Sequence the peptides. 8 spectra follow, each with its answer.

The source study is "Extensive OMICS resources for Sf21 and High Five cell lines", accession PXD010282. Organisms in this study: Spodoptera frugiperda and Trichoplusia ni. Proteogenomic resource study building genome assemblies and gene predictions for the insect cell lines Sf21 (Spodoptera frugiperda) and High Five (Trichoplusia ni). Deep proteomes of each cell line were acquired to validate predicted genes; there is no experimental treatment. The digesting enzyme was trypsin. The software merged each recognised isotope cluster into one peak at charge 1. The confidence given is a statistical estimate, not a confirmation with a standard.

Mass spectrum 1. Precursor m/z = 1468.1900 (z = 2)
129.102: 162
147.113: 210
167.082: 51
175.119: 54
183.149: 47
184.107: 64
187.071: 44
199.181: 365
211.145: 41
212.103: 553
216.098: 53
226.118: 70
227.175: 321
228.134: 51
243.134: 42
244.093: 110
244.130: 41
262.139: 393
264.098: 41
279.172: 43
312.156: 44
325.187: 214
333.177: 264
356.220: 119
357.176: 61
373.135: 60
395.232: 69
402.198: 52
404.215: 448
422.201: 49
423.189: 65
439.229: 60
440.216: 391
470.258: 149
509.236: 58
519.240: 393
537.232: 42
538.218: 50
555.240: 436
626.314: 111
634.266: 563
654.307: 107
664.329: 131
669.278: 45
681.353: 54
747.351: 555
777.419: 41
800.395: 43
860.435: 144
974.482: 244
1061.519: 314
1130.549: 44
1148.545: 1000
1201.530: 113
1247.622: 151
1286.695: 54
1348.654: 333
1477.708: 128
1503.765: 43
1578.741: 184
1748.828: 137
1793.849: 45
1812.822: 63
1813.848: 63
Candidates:
1. LLENPNLDDVSM[Oxidation]TETVSSNILDDAADK: very high, 99%
Formula: C121H199N31O51S | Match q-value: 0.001
Fragment ions:
y1: 147.113
y2: 262.139
y3: 333.177
y4: 404.215
y5: 519.240
y6: 634.266
y7: 747.351
y8: 860.435
y9: 974.482
y10: 1061.519
y11: 1148.545
y12: 1247.622
y13: 1348.654
y14: 1477.708
y15: 1578.741
y17: 1812.822
b2: 227.175
b3: 356.220
b4: 470.258
b6: 681.353
y1-H2O: 129.102
y2-H2O: 244.130
y11-H2O: 1130.549
y17-CH4SO: 1748.828
b6-NH3: 664.329
b7-NH3: 777.419
a2: 199.181
int(NP-CO): 184.107
int(DA): 187.071
int(NP): 212.103
int(EN-CO): 216.098
int(NL): 228.134
int(LE): 243.134
int(EN): 244.093
int(PNL): 325.187
int(LEN): 357.176
int(DDAA): 373.135
int(SSNI): 402.198
int(NPNL): 439.229
int(PNLD): 440.216
int(PNLDD): 555.240
int(PNLDDV): 654.307

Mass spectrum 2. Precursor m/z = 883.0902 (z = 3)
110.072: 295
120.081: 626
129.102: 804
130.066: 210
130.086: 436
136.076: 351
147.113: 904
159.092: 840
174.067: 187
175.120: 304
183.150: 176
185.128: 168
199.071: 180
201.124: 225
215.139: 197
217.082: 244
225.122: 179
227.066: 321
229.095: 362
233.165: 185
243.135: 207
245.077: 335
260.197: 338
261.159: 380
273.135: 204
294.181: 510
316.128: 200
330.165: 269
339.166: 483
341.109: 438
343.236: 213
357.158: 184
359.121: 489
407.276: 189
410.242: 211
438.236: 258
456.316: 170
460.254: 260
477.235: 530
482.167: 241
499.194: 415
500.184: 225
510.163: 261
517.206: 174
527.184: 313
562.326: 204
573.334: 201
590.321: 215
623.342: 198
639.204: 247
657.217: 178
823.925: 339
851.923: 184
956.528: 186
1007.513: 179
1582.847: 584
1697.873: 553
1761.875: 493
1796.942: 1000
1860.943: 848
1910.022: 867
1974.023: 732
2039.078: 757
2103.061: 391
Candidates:
1. EDNWEIVDASRPIDTIQEEM[Oxidation]LK: high, 90%
Formula: C113H179N29O42S | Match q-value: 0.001
Fragment ions:
y1: 147.113
y2: 260.197
y8: 1007.513
y14 2+: 823.925
y15: 1761.875
y16: 1860.943
y17: 1974.023
y18: 2103.061
b2: 245.077
b3: 359.121
y1-H2O: 129.102
y1-NH3: 130.086
y3-CH4SO: 343.236
y14-CH4SO: 1582.847
y15-CH4SO: 1697.873
y16-CH4SO: 1796.942
y17-CH4SO: 1910.022
y18-CH4SO: 2039.078
b2-H2O: 227.066
b3-H2O: 341.109
b4-H2O: 527.184
b5-NH3: 657.217
a2: 217.082
int(IDT): 330.165
immonium W: 159.092

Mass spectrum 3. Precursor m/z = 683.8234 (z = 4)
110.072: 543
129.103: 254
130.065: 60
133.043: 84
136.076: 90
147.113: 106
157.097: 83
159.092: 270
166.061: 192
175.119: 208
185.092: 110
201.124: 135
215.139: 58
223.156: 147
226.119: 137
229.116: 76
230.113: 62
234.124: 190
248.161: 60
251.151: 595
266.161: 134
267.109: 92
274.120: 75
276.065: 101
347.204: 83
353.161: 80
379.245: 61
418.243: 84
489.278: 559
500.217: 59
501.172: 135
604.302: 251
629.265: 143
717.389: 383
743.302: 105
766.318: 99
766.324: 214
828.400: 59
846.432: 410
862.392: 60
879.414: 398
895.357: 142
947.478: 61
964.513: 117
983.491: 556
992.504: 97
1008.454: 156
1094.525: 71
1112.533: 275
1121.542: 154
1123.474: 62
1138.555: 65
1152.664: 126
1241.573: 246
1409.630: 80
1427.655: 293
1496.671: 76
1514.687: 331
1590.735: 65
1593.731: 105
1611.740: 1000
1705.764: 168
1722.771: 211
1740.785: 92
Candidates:
1. LHKPQC[Carbamidomethyl]DLEPSWEEHELDAATAR: very high, 99%
Formula: C117H178N34O40S | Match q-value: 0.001
Fragment ions:
y1: 175.119
y3: 347.204
y4: 418.243
y5: 489.278
y6: 604.302
y7: 717.389
y8: 846.432
y9: 983.491
y10: 1112.533
y11: 1241.573
y12: 1427.655
y13: 1514.687
y14: 1611.740
y15: 1740.785
b2: 251.151
b3: 379.245
b7: 879.414
b8: 992.504
b9: 1121.542
b16 2+: 1008.454
y10-H2O: 1094.525
y13-H2O: 1496.671
y14-H2O: 1593.731
y15-H2O: 1722.771
b7-NH3: 862.392
a2: 223.156
int(PS-CO): 157.097
int(PS): 185.092
int(DL-CO): 201.124
int(PQ): 226.119
int(DL): 229.116
int(HK): 266.161
int(EH): 267.109
int(SW): 274.120
int(C[Carbamidomethyl]D): 276.065
int(EPSW): 500.217
int(PQC[Carbamidomethyl]DLE): 743.302
int(PSWEEH): 766.318
immonium H: 110.072
immonium C(cam): 133.043
immonium W: 159.092

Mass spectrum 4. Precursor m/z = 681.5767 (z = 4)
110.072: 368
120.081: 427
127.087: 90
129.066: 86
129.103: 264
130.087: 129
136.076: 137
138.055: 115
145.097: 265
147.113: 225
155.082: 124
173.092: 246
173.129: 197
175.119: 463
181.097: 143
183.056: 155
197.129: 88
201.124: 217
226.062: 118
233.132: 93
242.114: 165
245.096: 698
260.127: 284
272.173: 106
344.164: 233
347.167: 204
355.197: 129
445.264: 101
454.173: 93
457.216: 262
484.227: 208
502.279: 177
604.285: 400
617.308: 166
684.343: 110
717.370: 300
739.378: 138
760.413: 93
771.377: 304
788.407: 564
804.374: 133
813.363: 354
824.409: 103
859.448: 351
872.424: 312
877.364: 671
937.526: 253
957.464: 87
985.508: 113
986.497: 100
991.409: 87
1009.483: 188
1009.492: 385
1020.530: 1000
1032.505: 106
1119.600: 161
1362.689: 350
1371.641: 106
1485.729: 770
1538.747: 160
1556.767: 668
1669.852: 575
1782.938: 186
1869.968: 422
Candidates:
1. RNADFIAAM[Oxidation]LSEQQM[Oxidation]LTSSIHGDR: very high, 99%
Formula: C112H183N35O40S2 | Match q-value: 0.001
Fragment ions:
y1: 175.119
y3: 347.167
y4: 484.227
y6: 684.343
y7: 771.377
y8: 872.424
y9: 985.508
b4: 457.216
b5: 604.285
b6: 717.370
b7: 788.407
b8: 859.448
y12-NH3: 1371.641
a7: 760.413
immonium H: 110.072
immonium F: 120.081

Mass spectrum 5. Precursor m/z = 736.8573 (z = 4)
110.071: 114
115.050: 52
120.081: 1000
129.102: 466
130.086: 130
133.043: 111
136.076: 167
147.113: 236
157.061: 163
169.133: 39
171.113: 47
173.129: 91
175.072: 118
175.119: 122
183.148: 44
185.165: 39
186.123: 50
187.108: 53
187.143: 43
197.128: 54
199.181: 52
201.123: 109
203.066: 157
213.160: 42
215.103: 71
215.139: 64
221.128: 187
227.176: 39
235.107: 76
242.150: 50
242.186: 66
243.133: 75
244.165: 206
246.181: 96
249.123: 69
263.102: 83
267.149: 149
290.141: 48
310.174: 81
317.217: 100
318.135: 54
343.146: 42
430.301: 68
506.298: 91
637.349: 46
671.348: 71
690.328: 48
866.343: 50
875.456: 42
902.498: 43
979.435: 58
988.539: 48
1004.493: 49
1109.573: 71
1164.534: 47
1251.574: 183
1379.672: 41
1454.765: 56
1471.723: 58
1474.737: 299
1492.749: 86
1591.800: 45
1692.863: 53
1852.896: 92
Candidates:
1. SDFDSGKELLC[Carbamidomethyl]TVLKSC[Carbamidomethyl]GEEC[Carbamidomethyl]VIAVK: very high, 99%
Formula: C124H206N32O44S3 | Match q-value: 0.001
Fragment ions:
y1: 147.113
y2: 246.181
y3: 317.217
y4: 430.301
y10: 1164.534
y11: 1251.574
y12: 1379.672
y12 2+: 690.328
y13: 1492.749
y14: 1591.800
y15: 1692.863
y16: 1852.896
b2: 203.066
b8: 866.343
b9: 979.435
y1-H2O: 129.102
y1-NH3: 130.086
y13-H2O: 1474.737
a2: 175.072
int(AV): 171.113
int(TV-CO): 173.129
int(VL-CO): 185.165
int(GK): 186.123
int(LL-CO): 199.181
int(TV): 201.123
int(VL): 213.160
int(EL-CO): 215.139
int(LL): 227.176
int(DF-CO): 235.107
int(LK): 242.186
int(EL): 243.133
int(DF): 263.102
immonium F: 120.081
immonium C(cam): 133.043

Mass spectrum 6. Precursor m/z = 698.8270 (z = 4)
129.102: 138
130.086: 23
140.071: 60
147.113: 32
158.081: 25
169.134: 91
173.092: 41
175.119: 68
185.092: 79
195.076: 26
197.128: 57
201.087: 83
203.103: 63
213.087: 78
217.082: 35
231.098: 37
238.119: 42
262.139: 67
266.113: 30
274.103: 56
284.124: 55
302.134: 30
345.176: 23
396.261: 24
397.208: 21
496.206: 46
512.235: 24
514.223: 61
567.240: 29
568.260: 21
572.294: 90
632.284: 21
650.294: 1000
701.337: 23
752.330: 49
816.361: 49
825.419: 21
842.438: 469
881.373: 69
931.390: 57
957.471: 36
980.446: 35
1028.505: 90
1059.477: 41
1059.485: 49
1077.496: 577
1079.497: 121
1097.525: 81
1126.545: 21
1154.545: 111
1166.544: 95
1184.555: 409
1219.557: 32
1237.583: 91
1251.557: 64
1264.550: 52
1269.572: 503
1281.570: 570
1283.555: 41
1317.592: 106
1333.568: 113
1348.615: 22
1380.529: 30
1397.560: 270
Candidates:
1. ETAETAKPVAEDTTDGVPVETHHDDK: high, 90%
Formula: C116H182N32O48 | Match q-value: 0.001
Fragment ions:
y1: 147.113
y2: 262.139
y4: 514.223
y6: 752.330
y7: 881.373
y8: 980.446
y9: 1077.496
y12: 1348.615
b2: 231.098
b3: 302.134
y1-H2O: 129.102
y1-NH3: 130.086
y9-H2O: 1059.485
b2-H2O: 213.087
b3-H2O: 284.124
a2: 203.103
int(TDG): 274.103
int(AKPV): 396.261
int(PVAE): 397.208
int(PVAED): 512.235
int(PVETHH): 701.337

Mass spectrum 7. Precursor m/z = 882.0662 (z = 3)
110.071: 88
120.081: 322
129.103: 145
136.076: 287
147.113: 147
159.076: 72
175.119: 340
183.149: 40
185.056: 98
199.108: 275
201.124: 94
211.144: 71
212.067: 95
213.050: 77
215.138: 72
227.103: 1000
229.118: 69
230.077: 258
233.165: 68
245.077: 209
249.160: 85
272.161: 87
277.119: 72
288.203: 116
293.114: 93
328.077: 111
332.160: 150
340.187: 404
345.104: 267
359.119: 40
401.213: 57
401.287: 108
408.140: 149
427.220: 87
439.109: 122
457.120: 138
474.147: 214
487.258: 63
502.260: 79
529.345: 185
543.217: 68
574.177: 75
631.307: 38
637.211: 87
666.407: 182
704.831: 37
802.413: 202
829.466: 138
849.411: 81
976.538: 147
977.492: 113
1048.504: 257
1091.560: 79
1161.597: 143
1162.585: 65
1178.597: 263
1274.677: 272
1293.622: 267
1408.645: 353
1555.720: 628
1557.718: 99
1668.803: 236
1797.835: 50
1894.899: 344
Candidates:
1. DNDEYIPEIFDDSDFYHQLLR: very high, 99%
Formula: C119H166N28O41 | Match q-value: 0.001
Fragment ions:
y1: 175.119
y2: 288.203
y3: 401.287
y4: 529.345
y5: 666.407
y6: 829.466
y7: 976.538
y8: 1091.560
y9: 1178.597
y10: 1293.622
y11: 1408.645
y11 2+: 704.831
y12: 1555.720
y13: 1668.803
y14: 1797.835
y15: 1894.899
b2: 230.077
b3: 345.104
b4: 474.147
b5: 637.211
b2-H2O: 212.067
b2-NH3: 213.050
b3-NH3: 328.077
b4-NH3: 457.120
int(IP-CO): 183.149
int(PE-CO): 199.108
int(IP): 211.144
int(PE): 227.103
int(DE): 245.077
int(EY): 293.114
int(IPE): 340.187
int(NDE): 359.119
int(DEY): 408.140
int(PEIF): 487.258
immonium H: 110.071
immonium F: 120.081
immonium Y: 136.076

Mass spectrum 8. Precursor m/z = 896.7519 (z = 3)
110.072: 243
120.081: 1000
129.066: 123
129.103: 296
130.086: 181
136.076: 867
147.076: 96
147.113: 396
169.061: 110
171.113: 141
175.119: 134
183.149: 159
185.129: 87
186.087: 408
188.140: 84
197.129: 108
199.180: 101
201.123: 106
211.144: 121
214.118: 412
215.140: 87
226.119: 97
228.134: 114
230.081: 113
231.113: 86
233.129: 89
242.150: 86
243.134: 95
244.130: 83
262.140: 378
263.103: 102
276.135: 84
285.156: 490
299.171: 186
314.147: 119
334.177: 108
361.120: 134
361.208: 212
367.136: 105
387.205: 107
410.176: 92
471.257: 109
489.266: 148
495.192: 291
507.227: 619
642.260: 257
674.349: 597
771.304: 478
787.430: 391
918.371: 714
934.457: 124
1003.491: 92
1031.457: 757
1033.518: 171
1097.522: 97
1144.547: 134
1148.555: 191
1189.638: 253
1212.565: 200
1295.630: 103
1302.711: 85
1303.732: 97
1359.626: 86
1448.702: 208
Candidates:
1. DNHQFEFLLGQFDYM[Oxidation]LGQQVDK: very high, 99%
Formula: C121H174N30O38S | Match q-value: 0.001
Fragment ions:
y1: 147.113
y2: 262.140
y3: 361.208
y4: 489.266
y6: 674.349
y7: 787.430
y8: 934.457
y9: 1097.522
y10: 1212.565
y11: 1359.626
b2: 230.081
b3: 367.136
b4: 495.192
b5: 642.260
b6: 771.304
b7: 918.371
b8: 1031.457
b9: 1144.547
y1-H2O: 129.103
y1-NH3: 130.086
y2-H2O: 244.130
y4-H2O: 471.257
y10-CH4SO: 1148.555
y11-CH4SO: 1295.630
b8-H2O 2+: 507.227
int(LG): 171.113
int(GQ): 186.087
int(QV): 228.134
int(FD): 263.103
int(QF): 276.135
int(LGQ): 299.171
int(GQQ): 314.147
immonium H: 110.072
immonium F: 120.081
immonium Y: 136.076